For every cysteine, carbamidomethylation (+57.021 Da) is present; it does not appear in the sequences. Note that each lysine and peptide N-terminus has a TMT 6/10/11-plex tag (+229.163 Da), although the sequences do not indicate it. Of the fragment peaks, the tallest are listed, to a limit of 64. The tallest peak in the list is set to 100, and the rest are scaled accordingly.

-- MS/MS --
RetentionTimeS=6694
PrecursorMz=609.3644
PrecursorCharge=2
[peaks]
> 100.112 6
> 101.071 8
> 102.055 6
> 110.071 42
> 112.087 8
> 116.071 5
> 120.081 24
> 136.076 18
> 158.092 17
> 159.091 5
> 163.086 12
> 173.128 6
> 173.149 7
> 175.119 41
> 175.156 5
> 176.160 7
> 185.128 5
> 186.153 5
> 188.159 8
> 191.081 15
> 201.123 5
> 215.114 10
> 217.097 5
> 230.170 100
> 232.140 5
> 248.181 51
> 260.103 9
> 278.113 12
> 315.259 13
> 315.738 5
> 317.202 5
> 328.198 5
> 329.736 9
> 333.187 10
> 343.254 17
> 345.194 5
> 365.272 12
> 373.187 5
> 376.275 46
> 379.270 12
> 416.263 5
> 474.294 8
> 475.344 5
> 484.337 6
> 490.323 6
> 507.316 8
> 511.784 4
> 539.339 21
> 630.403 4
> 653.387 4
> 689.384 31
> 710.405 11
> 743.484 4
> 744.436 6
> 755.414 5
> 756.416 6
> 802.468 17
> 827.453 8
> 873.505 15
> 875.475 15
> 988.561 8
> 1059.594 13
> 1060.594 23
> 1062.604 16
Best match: LMTNLALGR (prob. 99%)
Modified residues: only the fixed ones | Monoisotopic mass: 1216.7165 Da | Precursor mass error: -1.8 ppm | Share of listed intensity explained: 37% | Protein: Cytoplasmic tRNA 2-thiolation protein 2 (Ctu2, Q3U308) | Location: 281-289 | Residues the ladder does not order: T3-N4
Ions assigned: 175.119 y1, 232.140 y2, 416.263 y4, 744.436 y7, 875.475 y8, 343.254 b1, 474.294 b2, 689.384 b4, 802.468 b5, 873.505 b6, 158.092 y1-NH3, 215.114 y2-NH3, 328.198 y3-NH3, 315.259 a1, 112.087 immonium R-NH3, 230.170 tag ion

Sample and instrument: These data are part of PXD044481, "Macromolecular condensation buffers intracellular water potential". This sample is of Mus musculus origin. Sample details: material: primary lung fibroblasts; tmt channels: control, hypoosmotic, hyperosmotic, low temperature, high temperature (duplicates) mixed in one run. Proteins were proteolysed with trypsin. MS/MS on Q Exactive, fragmentation by HCD.